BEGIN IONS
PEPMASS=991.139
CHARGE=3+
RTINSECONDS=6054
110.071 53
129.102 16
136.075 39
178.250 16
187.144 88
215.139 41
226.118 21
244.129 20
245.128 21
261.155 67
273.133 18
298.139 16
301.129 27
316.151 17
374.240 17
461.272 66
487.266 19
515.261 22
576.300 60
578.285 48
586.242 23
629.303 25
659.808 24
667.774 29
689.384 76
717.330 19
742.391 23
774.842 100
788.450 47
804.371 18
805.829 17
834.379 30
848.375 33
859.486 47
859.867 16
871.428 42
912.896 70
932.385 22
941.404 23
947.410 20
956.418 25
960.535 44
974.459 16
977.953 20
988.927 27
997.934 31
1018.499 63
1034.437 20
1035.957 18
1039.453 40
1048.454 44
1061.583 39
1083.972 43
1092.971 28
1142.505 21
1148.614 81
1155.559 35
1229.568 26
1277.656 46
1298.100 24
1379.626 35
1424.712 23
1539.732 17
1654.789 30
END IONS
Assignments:
- 261.16: y2
- 374.24: y3
- 461.27: y4
- 576.30: y5
- 689.38: y6
- 788.45: y7
- 859.49: y8
- 960.54: y9
- 1061.58: y10
- 1148.61: y11
- 1277.66: y12
- 215.14: b2
- 515.26: b4
- 629.30: b5
- 742.39: b6
- 871.43: b7
- 1018.50: b8
- 1155.56: b9
- 578.29: b9++
- 659.81: b10++
- 129.10: y1-H2O
- 244.13: y2-NH3
- 947.41: b15-NH3++
- 997.93: b16-NH3++
- 1048.45: b17-NH3++
- 1083.97: b18-NH3++
- 187.14: a2
- 487.27: a4
- 273.13: int(YH-CO)
- 298.14: int(LDS-H2O)
- 301.13: int(YH)
- 316.15: int(LDS)
- 110.07: Imm-H
- 136.08: Imm-Y
Top hit: TLYHNLEFHYNDFESTTAVLDSINK
Estimated confidence: 0.99
Modified residues: none; Chemical formula: C134H195N33O44; Bond coverage: 19 of 24; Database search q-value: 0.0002; Precursor neutral mass: 2970.395 Da; Order not fixed by the main ion series: T1-L2, Y3-H4, N11-F13, N24-K25

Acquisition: Conditions of this sample: organism: Saccharomyces cerevisiae. The protease used was trypsin. Fragmentation | HCD.